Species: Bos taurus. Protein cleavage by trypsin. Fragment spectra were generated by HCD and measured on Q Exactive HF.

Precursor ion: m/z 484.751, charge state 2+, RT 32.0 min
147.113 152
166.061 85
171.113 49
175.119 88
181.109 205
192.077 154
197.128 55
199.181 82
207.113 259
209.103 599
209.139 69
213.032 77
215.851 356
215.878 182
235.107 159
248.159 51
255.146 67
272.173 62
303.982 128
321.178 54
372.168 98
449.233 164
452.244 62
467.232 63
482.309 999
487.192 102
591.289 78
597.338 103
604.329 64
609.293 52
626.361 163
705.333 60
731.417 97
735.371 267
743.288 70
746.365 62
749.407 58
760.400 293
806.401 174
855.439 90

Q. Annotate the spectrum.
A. 175.119 [y1 +R], 272.173 [y2 +P], 482.309 [y4 +PL], 597.338 [y5 +D], 760.400 [y6 +Y], 449.233 [y7^2 +H], 209.103 [b2 +AH], 372.168 [b3 +Y], 487.192 [b4 +D], 255.146 [y2-NH3], 181.109 [a2]

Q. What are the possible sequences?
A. AHYDPLPR
Confidence: 99%

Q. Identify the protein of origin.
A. Zona occludens protein 1 (TJP1, A0AAA9S4Y0), residues 1226 to 1233.